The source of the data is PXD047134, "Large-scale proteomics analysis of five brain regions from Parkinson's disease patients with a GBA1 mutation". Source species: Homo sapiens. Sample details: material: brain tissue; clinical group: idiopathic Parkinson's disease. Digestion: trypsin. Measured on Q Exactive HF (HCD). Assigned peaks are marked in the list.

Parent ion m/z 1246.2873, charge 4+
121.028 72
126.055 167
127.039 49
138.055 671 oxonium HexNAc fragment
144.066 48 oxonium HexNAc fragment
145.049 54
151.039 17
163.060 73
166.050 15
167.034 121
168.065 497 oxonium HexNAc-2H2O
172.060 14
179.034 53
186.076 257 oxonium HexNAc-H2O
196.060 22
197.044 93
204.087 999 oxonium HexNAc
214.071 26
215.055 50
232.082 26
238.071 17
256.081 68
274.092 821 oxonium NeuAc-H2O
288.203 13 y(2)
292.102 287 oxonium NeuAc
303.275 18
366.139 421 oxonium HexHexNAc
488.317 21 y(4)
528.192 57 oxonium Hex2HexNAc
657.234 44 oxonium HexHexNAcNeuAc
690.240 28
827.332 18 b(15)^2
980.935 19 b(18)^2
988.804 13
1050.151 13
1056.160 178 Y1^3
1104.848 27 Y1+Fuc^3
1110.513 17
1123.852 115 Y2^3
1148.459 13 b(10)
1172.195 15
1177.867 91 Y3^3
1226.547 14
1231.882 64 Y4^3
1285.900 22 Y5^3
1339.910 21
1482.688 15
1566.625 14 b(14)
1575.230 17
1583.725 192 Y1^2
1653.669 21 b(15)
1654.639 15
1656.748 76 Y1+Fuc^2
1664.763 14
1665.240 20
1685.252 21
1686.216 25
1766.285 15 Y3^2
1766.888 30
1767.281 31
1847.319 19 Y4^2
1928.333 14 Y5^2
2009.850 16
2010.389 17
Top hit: DEGTYTC[Carbamidomethyl]ALHHSGHSPPISSQN[Glycan:HexNAc3Hex6Fuc1NeuAc1]VTVLR - fairly high
Formula: C202H321N43O100S | Monoisotopic mass: 4981.1076 Da | Precursor error: +2.5 ppm | Source protein: Thy-1 membrane glycoprotein (THY1, P04216) | Observed mass: 4981.120 Da | Order taken from the database: D1-H10, H11-H14, P16-I18, S19-V23, T24-V25, L26-R27